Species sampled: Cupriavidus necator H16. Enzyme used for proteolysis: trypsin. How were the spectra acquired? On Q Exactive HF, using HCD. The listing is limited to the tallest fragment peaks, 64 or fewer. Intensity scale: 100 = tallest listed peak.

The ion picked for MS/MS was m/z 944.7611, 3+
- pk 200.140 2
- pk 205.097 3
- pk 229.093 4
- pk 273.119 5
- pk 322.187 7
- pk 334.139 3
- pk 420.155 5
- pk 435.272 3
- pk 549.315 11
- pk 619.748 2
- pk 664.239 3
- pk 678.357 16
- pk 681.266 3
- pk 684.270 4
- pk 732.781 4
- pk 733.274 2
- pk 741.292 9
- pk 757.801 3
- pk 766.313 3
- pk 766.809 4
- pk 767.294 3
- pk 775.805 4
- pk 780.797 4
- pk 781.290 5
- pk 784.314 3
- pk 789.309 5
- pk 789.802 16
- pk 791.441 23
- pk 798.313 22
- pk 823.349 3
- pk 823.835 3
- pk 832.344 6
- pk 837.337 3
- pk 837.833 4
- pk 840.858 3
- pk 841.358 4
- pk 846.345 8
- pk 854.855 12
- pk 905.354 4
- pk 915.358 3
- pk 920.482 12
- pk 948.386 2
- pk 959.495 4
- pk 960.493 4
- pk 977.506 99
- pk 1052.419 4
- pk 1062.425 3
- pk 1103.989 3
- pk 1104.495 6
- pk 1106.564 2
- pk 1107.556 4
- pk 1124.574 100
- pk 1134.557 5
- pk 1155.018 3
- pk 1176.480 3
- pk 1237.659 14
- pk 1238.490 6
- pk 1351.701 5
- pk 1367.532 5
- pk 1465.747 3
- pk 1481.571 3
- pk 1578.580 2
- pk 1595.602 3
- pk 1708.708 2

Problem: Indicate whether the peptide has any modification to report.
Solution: Yes. Present: oxidation on M4.

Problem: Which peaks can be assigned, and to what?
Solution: 205.097 (internal FG), 229.093 (internal NN), 273.119 (b3), 322.187 (y2), 334.139 (internal FGE), 420.155 (b4), 435.272 (y3), 549.315 (y4), 619.748 (b11 2+), 664.239 (b6-NH3), 678.357 (y5), 681.266 (b6), 684.270 (b12 2+), 732.781 (b13-NH3 2+), 741.292 (b13 2+), 789.309 (b14-H2O 2+), 789.802 (b14-NH3 2+), 791.441 (y6), 798.313 (b14 2+), 841.358 (b8-CH4SO), 846.345 (b15-NH3 2+), 854.855 (b15 2+), 905.354 (b8), 920.482 (y7), 948.386 (b17-NH3 2+), 959.495 (y8-H2O), 960.493 (y8-H2O iso1), 977.506 (y8), 1052.419 (b9), 1106.564 (y9-H2O), 1107.556 (y9-NH3), 1124.574 (y9), 1237.659 (y10), 1238.490 (b11), 1351.701 (y11), 1367.532 (b12), 1465.747 (y12), 1481.571 (b13), 1578.580 (b14-NH3), 1708.708 (b15)

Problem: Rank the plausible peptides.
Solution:
#1 TGNM(+15.99)NFSHFGEENNLFGELENLFR, probability 99%

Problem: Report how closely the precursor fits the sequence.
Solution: The deviation from the calculated m/z of 944.7609 is +0.2 ppm.

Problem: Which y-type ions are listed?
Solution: y2, y3, y4, y5, y6, y7, y8, y9, y10, y11 and y12.

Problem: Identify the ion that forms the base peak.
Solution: The ion y9 gives the peak at m/z 1124.574; it corresponds to the last 9 residues (FGELENLFR), charge 1+.